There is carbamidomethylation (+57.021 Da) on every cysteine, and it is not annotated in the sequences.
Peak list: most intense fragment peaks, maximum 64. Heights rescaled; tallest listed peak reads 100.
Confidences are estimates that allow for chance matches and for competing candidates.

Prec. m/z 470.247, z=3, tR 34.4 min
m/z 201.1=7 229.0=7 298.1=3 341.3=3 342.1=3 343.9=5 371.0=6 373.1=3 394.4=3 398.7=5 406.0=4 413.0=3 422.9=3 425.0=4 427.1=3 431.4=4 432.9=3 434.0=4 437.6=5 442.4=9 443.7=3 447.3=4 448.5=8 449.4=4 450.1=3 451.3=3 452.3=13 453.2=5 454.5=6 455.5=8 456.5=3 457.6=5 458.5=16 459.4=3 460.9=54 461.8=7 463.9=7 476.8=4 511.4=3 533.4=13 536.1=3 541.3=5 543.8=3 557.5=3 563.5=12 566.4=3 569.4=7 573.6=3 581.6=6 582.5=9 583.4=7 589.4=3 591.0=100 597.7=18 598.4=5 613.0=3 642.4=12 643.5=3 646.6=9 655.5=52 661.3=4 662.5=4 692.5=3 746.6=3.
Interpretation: VEDINKEMFKR, probability 99%
Mods: none
Molecular formula: C61H101N17O19S
Calculated mass: 1407.7180 Da
Explained intensity: 37%
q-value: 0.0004
From protein: Chorismate synthase (aroC, A6QH17)
Residues: 29-39
Measured neutral mass: 1407.719 Da
Peak labels: 581.6 (y4) | 533.4 (y8 2+) | 591.0 (y9 2+) | 655.5 (y10 2+) | 457.6 (b4) | 563.5 (y4-H2O) | 646.6 (y10-H2O 2+)

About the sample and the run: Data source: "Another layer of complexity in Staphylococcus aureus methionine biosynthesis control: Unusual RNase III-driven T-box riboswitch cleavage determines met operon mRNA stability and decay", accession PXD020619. This one is from Staphylococcus aureus subsp. aureus str. Newman. The sample: strain: Newman; material: cells; medium: chemically defined medium without methionine; treatment: methionine addition after methionine deprivation; dose: 10 mM methionine; time: 60 min after methionine addition; method: Orbitrap Elite, label-free. The protease used was trypsin. Fragmentation technique: CID. Fragment tolerance: 0.5 m/z.